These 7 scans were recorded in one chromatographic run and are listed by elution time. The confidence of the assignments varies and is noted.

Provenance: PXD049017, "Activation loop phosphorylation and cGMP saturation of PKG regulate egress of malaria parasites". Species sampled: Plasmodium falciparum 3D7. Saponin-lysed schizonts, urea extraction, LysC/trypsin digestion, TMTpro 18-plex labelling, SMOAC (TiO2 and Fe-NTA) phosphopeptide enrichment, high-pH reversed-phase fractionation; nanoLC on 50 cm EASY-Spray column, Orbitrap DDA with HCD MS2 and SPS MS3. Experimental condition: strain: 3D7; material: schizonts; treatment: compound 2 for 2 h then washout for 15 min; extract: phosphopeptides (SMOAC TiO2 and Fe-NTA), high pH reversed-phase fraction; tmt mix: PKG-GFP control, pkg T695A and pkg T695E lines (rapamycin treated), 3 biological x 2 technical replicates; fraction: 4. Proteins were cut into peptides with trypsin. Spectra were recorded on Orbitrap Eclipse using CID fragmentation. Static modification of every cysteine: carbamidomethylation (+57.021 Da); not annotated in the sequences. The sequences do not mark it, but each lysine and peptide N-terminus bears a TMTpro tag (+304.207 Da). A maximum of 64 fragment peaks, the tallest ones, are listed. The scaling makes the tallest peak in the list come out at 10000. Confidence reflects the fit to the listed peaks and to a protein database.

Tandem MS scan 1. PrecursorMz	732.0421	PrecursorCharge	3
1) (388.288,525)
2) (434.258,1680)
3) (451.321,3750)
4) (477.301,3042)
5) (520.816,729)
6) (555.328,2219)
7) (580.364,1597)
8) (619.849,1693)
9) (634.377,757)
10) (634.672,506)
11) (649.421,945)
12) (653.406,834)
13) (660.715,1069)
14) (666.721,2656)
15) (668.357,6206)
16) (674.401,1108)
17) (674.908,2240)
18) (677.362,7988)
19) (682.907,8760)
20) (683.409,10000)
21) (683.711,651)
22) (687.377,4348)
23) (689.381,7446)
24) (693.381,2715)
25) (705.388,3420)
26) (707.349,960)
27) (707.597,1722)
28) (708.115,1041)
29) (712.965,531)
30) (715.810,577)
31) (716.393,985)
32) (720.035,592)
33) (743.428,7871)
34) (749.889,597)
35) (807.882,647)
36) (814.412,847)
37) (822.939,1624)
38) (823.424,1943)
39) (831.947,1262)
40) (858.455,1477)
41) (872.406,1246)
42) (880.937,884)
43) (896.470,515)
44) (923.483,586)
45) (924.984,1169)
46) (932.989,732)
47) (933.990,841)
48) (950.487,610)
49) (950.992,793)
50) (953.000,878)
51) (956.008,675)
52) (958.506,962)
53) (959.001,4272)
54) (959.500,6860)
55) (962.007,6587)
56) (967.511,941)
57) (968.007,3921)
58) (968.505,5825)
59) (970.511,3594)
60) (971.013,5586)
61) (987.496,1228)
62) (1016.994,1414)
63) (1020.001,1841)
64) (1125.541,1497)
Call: ESKSS(ph)EDYEK, probability 90% or ESKS(ph)SEDYEK, probability 5%
Positional isomers that this scan does not fully resolve.
Mass error: +0.9 ppm; Explained intensity: 26%
Labelled peaks, taking the likeliest candidate: 677.362 = b7-H3PO4^2+, 743.428 = y3, 451.321 = y1, 477.301 = b3^2+, 555.328 = b5-H3PO4^2+, 823.424 = b9-H3PO4^2+, 619.849 = b6-H3PO4^2+, 434.258 = b1, 580.364 = y2, 858.455 = y4, 831.947 = y9-H3PO4^2+, 872.406 = b9^2+, 987.496 = y5, 880.937 = y9^2+, 520.816 = b4^2+, 807.882 = b8^2+

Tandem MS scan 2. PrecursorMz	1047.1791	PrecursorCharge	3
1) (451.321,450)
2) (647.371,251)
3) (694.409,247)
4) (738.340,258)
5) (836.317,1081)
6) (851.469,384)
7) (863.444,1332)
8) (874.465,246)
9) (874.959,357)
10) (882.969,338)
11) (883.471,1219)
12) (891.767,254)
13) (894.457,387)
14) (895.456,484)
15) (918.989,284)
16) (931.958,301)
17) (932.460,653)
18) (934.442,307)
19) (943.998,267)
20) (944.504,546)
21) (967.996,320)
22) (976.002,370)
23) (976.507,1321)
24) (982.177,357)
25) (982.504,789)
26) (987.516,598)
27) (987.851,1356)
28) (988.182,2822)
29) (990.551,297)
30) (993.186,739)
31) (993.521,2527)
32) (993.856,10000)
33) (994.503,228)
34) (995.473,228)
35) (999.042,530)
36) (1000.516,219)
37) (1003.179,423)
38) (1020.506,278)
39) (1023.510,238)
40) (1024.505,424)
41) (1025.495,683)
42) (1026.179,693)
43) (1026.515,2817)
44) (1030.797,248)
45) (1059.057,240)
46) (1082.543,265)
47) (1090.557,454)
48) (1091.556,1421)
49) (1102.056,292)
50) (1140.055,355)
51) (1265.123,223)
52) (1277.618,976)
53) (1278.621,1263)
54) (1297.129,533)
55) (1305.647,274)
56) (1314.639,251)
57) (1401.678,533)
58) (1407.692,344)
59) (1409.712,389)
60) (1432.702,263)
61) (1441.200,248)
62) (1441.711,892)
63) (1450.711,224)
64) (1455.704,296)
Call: ENVTDIDADKGS(ph)NNHM(ox)NEK, probability 90%
Mass error: +1.4 ppm; Explained intensity: 17%
Labelled peaks: 1091.556 = b7, 863.444 = b5, 1278.621 = b9 13C, 1277.618 = b9, 932.460 = y10^2+ 13C, 451.321 = y1, 1024.505 = b13^2+, 976.002 = y12-H3PO4^2+, 882.969 = y10-H3PO4^2+, 931.958 = y10^2+, 647.371 = b3, 694.409 = y3

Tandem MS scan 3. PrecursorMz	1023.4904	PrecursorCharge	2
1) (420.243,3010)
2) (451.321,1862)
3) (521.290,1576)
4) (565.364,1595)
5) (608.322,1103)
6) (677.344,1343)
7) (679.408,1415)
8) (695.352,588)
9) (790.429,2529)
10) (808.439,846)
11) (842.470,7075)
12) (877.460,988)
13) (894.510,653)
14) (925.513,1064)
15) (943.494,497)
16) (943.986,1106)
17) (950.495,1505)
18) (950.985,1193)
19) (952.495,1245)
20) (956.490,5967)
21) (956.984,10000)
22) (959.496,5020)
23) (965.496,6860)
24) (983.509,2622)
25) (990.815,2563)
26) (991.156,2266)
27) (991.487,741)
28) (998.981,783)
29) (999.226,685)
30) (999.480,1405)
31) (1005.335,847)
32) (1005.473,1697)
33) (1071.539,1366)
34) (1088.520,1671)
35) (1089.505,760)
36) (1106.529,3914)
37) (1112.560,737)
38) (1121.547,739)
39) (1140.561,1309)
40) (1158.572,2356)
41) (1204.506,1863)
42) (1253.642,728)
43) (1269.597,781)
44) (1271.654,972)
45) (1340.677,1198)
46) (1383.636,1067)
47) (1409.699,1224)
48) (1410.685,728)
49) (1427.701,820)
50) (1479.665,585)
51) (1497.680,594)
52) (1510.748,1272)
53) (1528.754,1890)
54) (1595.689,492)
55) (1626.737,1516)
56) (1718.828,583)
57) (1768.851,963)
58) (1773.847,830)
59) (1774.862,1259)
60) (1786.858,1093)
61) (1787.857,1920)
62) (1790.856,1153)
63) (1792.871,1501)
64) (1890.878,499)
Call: DTSSIS(ph)NDYNNK, probability 95% or DTSS(ph)ISNDYNNK, probability 5%
Positional isomers that this scan does not fully resolve.
Mass error: +3.1 ppm; Explained intensity: 37%
Labelled peaks, taking the likeliest candidate: 842.470 = y4, 1106.529 = b8-H3PO4, 420.243 = b1, 790.429 = b5-H2O, 1528.754 = y11-H3PO4, 1204.506 = b8, 451.321 = y1, 565.364 = y2, 521.290 = b2, 1626.737 = y11, 679.408 = y3, 1071.539 = y6, 677.344 = b4-H2O, 1140.561 = y7-H3PO4, 1340.677 = y9-H3PO4, 608.322 = b3, 1383.636 = b10-H3PO4, 877.460 = b6-H3PO4, 808.439 = b5, 1427.701 = y10-H3PO4, 1269.597 = b9-H3PO4, 1253.642 = y8-H3PO4, 1497.680 = b11-H3PO4, 695.352 = b4

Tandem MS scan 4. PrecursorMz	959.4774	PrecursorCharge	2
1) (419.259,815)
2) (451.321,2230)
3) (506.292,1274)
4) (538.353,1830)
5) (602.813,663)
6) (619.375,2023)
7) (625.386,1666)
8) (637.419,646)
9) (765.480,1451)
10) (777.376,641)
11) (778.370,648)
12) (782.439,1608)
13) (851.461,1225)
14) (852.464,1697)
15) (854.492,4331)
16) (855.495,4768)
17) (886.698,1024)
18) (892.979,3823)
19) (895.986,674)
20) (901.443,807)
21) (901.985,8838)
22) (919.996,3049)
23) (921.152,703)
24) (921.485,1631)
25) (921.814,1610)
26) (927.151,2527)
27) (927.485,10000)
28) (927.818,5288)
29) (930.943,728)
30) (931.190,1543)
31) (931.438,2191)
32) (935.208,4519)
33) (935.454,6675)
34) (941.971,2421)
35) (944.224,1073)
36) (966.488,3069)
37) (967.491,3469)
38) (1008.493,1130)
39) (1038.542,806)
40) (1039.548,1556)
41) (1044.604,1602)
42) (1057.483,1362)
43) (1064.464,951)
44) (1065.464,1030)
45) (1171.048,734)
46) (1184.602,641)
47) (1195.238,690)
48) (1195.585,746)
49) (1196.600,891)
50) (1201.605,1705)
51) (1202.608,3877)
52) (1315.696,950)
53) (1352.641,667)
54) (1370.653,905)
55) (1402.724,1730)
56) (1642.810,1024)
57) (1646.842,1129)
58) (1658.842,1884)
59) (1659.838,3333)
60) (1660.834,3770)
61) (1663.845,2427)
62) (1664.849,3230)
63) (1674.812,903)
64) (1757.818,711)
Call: NSIYS(ph)DTQSSK, probability 99%
Mass error: +1.3 ppm; Explained intensity: 22%
Labelled peaks: 854.492 = y5, 967.491 = b6-H3PO4 13C, 966.488 = b6-H3PO4, 451.321 = y1, 619.375 = b3, 538.353 = y2, 1201.605 = y8-H3PO4, 625.386 = y3, 782.439 = b4, 506.292 = b2, 851.461 = b5-H3PO4, 1065.464 = b6 13C, 1064.464 = b6, 419.259 = b1, 1038.542 = y7-H3PO4, 1195.585 = b8-H3PO4

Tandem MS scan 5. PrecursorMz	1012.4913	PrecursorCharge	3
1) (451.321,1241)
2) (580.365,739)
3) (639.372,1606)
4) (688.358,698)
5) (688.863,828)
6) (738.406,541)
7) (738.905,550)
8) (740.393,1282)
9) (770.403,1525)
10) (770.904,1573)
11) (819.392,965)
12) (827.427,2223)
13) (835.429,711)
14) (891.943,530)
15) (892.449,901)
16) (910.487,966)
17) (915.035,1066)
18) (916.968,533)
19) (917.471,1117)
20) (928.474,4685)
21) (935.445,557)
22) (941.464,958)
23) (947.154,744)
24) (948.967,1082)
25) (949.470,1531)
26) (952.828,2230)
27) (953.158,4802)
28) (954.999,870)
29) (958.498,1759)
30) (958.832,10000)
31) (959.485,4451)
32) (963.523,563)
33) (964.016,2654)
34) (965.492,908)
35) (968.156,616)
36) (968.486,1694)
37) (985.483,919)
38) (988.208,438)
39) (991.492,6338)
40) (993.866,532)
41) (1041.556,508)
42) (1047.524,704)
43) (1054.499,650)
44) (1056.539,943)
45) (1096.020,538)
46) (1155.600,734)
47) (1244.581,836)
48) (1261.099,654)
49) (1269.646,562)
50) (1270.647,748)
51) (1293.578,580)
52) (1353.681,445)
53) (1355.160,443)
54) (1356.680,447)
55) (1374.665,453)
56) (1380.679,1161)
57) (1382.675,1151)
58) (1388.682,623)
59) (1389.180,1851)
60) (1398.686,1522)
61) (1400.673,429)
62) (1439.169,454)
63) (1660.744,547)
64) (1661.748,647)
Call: LKS(ph)ENDM(ox)DENNITSCEK, probability 99%
Mass error: +2.5 ppm; Explained intensity: 34%
Labelled peaks: 928.474 = y5, 827.427 = y4, 639.372 = b6-H3PO4^2+, 770.904 = b8-H3PO4^2+ 13C, 949.470 = b11-H3PO4^2+ 13C, 770.403 = b8-H3PO4^2+, 1398.686 = y9, 740.393 = y3, 451.321 = y1, 1380.679 = y9-H2O, 948.967 = b11-H3PO4^2+, 819.392 = b8^2+, 892.449 = b10-H3PO4^2+ 13C, 688.863 = b6^2+ 13C, 1270.647 = y8 13C, 580.365 = y2, 1155.600 = y7, 688.358 = b6^2+, 1054.499 = b12^2+, 1661.748 = y11 13C, 1269.646 = y8, 1660.744 = y11, 1096.020 = b13-H2O^2+, 891.943 = b10-H3PO4^2+, 1041.556 = y6

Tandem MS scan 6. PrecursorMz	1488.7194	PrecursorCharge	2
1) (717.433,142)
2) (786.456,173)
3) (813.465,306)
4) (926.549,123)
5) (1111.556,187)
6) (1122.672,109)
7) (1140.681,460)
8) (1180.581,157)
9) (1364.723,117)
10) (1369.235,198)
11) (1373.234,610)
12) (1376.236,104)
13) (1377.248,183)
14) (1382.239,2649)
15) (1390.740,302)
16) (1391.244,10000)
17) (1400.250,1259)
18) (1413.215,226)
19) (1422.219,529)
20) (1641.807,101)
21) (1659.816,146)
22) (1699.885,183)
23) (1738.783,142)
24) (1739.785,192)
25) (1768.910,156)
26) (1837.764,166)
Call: RQQS(ph)NIS(ph)NSNQDTLLSTSSK, probability 60% or RQQS(ph)NISNS(ph)NQDTLLSTSSK, probability 25%
Positional isomers that this scan does not fully resolve.
Labelled peaks, taking the likeliest candidate: 1140.681 = y8, 813.465 = y5, 1739.785 = b12-H3PO4 13C, 1111.556 = b6, 786.456 = b4-H3PO4, 1180.581 = b7-H3PO4, 1738.783 = b12-H3PO4, 717.433 = b3, 926.549 = y6, 1122.672 = y8-H2O

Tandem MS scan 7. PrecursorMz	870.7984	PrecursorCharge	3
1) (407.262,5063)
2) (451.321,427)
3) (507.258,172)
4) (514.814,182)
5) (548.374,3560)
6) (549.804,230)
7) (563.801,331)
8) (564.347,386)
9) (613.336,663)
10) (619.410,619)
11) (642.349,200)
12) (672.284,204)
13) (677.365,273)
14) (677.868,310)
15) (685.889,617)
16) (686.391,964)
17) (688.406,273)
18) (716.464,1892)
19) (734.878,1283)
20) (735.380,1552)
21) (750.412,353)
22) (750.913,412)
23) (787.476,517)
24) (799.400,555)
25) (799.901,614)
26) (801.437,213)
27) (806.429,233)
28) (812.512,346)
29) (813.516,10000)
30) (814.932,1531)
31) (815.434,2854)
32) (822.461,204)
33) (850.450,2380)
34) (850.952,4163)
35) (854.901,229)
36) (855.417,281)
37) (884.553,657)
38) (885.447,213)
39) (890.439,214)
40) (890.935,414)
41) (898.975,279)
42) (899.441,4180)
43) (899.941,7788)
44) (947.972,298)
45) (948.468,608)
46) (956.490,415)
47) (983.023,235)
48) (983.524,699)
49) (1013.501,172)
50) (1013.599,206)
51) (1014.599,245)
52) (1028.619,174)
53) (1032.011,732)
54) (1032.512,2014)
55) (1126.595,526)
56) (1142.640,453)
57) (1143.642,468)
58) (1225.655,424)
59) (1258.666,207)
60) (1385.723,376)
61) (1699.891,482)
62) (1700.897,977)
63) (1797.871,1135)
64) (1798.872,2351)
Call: RS(ph)ASVAGIVGADEEAPPAPK, probability 90% or RSAS(ph)VAGIVGADEEAPPAPK, probability 10%
Positional isomers that this scan does not fully resolve.
Mass error: +0.9 ppm; Explained intensity: 94%
Labelled peaks, taking the likeliest candidate: 813.516 = y5, 899.941 = b15^2+ 13C, 407.262 = y5^2+, 899.441 = b15^2+, 850.952 = b15-H3PO4^2+ 13C, 548.374 = y2, 815.434 = b14-H3PO4^2+ 13C, 850.450 = b15-H3PO4^2+, 1798.872 = b15 13C, 716.464 = y4, 735.380 = b12^2+ 13C, 814.932 = b14-H3PO4^2+, 734.878 = b12^2+, 1797.871 = b15, 1700.897 = b15-H3PO4 13C, 686.391 = b12-H3PO4^2+ 13C, 1032.011 = b18^2+, 983.524 = y18-NH3^2+, 613.336 = b9^2+, 884.553 = y6, 619.410 = y3, 685.889 = b12-H3PO4^2+, 799.901 = b13^2+ 13C, 948.468 = b16^2+ 13C, 799.400 = b13^2+, 1126.595 = b8, 787.476 = b5-H3PO4, 1699.891 = b15-H3PO4, 1143.642 = y8 13C, 1142.640 = y8, 451.321 = y1, 1225.655 = b9, 956.490 = b6, 890.935 = b15-H2O^2+ 13C, 750.913 = b13-H3PO4^2+ 13C, 564.347 = b9-H3PO4^2+, 1385.723 = y11, 750.412 = b13-H3PO4^2+, 563.801 = b8^2+, 677.868 = b11^2+ 13C, 947.972 = b16^2+, 898.975 = b16-H3PO4^2+, 688.406 = b4-H3PO4, 677.365 = b11^2+, 1014.599 = y7 13C, 983.023 = b18-H3PO4^2+, 890.439 = b15-H2O^2+, 885.447 = b5, 1013.599 = y7, 514.814 = b8-H3PO4^2+, 1028.619 = b8-H3PO4, 507.258 = b7^2+